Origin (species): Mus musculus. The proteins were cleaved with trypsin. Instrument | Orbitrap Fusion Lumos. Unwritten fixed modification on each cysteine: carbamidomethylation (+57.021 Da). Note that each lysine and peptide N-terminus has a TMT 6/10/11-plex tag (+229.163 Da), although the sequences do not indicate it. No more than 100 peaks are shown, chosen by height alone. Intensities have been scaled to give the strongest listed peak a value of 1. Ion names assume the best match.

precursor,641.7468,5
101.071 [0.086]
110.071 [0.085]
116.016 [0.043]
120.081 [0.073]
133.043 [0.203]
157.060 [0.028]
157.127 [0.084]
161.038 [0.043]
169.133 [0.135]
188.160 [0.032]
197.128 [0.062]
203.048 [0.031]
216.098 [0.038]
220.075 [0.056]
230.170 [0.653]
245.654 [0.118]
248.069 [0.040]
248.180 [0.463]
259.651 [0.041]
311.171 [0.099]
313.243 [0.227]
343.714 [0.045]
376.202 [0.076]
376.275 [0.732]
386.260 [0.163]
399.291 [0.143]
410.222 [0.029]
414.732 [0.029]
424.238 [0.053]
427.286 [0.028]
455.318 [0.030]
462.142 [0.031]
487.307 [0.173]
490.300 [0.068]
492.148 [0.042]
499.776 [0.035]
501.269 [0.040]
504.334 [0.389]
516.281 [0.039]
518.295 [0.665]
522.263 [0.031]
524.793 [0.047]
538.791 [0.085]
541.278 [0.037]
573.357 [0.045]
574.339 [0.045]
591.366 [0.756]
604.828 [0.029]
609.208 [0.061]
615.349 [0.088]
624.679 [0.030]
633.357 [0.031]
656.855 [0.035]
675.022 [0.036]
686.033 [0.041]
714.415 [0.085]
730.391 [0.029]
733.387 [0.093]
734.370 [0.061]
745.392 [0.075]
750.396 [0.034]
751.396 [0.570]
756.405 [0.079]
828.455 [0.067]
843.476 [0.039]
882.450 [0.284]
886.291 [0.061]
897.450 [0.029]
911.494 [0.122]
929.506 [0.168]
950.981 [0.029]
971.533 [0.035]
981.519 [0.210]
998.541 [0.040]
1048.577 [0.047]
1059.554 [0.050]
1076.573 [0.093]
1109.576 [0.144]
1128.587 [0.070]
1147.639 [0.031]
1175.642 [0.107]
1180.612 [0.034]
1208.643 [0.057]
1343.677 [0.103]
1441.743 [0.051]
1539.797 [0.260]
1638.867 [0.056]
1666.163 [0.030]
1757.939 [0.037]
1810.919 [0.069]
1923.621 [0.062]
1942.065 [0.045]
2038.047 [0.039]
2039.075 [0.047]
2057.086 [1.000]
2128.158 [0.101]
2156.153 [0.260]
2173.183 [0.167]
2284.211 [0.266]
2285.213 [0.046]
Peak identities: 101.071 immonium Q, 110.071 immonium H, 120.081 immonium F, 133.043 immonium C(cam), 230.170 intact tag, 311.171 int(PVN), 376.202 y4++, 376.275 y1, 487.307 y2-NH3, 504.334 y2, 516.281 y7-H2O++, 573.357 y3-H2O, 574.339 y3-NH3, 591.366 y3, 733.387 y4-H2O, 734.370 y4-NH3, 751.396 y4, 971.533 b13++, 1757.939 b11, 1942.065 b13, 2039.075 b14-H2O, 2057.086 b14, 2128.158 a15, 2156.153 b15, 2284.211 b16, 2285.213 b16 iso1
Sequence: CKPVNTFVHESLADVQAVCSQK
Posterior probability: 0.90
Alternative assignments: nothing close
Mods: only the fixed ones | Elemental formula: C131[13C]12H233N34[15N]3O41S2 | Monoisotopic mass: 3203.7040 Da | Precursor error: -2.0 ppm | Species: Bos taurus | Measured neutral mass: 3203.698 Da | Order not shown by the fragments: C1-S11, L12-A13, A17-V18